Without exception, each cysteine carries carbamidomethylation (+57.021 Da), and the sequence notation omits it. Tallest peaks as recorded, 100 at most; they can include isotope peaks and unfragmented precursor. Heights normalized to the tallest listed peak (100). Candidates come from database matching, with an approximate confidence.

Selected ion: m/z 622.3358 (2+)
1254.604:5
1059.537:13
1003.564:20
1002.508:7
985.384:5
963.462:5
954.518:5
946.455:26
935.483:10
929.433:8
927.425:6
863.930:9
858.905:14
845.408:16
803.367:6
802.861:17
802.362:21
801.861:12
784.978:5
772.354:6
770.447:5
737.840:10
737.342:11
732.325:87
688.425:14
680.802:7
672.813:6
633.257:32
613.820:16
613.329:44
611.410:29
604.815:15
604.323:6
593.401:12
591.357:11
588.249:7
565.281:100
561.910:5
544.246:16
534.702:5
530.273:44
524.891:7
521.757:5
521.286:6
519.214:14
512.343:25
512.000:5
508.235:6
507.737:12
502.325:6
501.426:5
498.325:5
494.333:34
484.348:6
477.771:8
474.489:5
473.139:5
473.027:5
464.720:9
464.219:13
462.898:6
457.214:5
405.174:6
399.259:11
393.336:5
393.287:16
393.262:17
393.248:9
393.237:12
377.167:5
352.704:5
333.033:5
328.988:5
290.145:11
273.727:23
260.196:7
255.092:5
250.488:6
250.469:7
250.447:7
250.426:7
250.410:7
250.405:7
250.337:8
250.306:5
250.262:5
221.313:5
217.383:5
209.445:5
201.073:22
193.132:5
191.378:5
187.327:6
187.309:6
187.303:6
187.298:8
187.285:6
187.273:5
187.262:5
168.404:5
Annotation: 290.145 y2, 405.174 y3, 519.214 y4, 633.257 y5, 732.325 y6, 845.408 y7, 946.455 y8, 1059.537 y9, 530.273 y9 2+, 399.259 b4, 512.343 b5, 611.410 b6, 954.518 b9, 929.433 y8-NH3, 521.757 y9-NH3 2+, 494.333 b5-H2O, 593.401 b6-H2O, 484.348 a5, 613.329 p-H2O 2+, 613.820 p-NH3 2+
Best candidate: AILTLVNNDDR
How sure: 99%
Mods: none | Monoisotopic mass: 1242.6568 Da | Precursor error: +0.2 ppm | Share of listed intensity explained: 38% | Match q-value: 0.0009

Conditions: Protease: trypsin. The fragmentation method was CID, and the measurements were made on LTQ Orbitrap.